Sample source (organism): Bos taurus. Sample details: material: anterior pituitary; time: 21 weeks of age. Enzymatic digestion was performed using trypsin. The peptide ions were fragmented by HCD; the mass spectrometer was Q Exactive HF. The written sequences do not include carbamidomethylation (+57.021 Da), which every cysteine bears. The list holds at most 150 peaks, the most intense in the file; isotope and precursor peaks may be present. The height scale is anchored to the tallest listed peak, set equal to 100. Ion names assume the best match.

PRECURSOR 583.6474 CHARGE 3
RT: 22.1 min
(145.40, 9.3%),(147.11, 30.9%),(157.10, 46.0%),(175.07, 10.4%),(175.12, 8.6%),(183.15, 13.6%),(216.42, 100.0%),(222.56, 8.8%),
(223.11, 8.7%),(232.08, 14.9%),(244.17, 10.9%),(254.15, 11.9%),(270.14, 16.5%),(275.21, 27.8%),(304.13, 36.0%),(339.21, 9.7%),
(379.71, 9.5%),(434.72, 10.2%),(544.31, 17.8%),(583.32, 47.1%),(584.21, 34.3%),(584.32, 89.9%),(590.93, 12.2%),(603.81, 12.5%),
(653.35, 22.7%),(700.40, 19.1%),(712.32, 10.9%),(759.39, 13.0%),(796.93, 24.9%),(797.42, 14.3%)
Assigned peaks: 147.11 y1; 275.21 y2; 544.31 y5; 759.39 y8; 603.81 y13²⁺; 653.35 y14²⁺; 796.93 y17²⁺; 157.10 b2; 254.15 internal VGP
Call: GVSSLVGPHGVGASPGDKK - probable, 90%
Modifications: none | Formula: C75H125N23O25 | Calculated mass: 1747.9217 Da | Mass error: -0.8 ppm | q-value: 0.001 | Source protein: DIS3-like exonuclease 2 (DIS3L2, E1B7R0) | Neutral mass: 1747.920 Da